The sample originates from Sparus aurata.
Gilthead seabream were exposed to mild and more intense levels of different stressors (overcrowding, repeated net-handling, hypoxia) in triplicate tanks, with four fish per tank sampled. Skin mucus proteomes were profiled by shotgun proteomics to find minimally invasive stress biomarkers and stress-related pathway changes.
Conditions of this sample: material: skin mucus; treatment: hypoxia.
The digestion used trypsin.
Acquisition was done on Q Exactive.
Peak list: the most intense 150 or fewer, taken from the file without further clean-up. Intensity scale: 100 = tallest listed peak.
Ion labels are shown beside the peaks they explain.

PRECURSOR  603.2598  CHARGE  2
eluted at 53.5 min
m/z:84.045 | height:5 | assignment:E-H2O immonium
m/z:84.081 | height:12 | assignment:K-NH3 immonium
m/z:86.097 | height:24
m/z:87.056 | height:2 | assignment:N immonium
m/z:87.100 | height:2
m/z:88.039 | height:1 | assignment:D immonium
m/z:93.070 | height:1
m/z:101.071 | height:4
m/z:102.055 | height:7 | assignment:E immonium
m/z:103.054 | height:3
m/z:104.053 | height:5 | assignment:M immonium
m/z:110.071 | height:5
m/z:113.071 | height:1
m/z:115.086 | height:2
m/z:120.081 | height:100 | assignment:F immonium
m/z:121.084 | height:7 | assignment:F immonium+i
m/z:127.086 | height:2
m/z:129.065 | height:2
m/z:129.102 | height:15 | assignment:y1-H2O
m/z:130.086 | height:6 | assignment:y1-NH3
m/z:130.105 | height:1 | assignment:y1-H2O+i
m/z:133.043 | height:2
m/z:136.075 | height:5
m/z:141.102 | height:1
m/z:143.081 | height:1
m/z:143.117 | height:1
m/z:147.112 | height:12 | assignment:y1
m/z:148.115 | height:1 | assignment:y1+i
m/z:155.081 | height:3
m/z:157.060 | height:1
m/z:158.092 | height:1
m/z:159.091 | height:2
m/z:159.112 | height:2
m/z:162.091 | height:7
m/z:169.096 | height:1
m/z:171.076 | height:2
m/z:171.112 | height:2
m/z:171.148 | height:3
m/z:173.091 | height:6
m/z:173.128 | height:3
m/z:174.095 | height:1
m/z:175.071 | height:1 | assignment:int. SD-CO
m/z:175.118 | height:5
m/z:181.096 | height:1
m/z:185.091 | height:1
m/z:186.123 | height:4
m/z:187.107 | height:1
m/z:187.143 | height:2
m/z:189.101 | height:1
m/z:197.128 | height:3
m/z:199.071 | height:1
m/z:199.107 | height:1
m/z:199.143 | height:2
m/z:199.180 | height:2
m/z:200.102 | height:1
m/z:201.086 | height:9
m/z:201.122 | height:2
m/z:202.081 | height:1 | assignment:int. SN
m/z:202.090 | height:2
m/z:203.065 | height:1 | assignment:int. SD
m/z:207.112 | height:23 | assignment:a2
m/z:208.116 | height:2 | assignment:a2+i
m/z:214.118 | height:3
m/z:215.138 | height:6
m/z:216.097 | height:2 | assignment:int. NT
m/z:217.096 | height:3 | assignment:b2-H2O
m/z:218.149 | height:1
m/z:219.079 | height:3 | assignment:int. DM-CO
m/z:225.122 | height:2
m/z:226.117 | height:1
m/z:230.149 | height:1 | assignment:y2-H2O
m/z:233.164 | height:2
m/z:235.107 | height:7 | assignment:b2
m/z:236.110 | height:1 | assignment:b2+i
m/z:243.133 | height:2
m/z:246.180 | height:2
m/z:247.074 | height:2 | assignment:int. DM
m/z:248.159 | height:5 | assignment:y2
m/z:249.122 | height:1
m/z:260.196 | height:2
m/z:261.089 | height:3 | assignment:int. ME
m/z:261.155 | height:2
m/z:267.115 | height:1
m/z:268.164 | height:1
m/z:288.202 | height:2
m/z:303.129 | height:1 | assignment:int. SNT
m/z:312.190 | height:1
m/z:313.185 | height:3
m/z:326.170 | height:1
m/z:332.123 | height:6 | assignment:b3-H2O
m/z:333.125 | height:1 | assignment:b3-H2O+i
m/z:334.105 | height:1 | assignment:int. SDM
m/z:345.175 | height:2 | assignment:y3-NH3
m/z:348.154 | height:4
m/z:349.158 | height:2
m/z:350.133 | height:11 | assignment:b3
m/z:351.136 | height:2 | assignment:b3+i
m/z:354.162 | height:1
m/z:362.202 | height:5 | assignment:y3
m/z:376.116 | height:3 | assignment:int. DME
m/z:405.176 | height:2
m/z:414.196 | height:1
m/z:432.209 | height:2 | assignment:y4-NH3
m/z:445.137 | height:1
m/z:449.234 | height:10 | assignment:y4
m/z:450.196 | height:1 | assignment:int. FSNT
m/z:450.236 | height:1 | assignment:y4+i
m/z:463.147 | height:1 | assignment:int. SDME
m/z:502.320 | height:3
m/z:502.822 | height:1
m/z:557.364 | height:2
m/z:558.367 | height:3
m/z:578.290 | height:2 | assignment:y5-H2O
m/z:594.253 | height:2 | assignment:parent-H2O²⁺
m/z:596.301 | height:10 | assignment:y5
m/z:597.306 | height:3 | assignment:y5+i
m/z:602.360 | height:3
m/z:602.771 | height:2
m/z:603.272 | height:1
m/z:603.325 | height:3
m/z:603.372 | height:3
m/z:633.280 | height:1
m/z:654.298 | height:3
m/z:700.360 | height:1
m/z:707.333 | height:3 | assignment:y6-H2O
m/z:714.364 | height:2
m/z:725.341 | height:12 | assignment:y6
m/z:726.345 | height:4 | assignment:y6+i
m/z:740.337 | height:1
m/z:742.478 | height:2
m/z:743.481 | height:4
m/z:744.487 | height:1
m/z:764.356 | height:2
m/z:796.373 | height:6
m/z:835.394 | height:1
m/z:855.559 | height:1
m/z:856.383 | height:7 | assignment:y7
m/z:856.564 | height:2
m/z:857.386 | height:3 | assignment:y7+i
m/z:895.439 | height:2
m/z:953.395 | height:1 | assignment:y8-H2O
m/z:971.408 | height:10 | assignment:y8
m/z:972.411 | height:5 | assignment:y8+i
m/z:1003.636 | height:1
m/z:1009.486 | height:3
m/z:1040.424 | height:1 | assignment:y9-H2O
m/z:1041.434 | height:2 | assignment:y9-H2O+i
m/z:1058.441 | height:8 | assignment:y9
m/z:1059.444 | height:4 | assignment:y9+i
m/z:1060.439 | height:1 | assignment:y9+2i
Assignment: FSDMEFSNTK (0.99)
Modifications: none
Chemical formula: C52H76N12O19S
Calculated mass: 1204.5070 Da
Precursor error: -1.7 ppm
Intensity explained: 61%
Bonds covered: 9 of 9
Protein: Periplakin (PPL, A0A671V0I1)
Taxon: Sparus aurata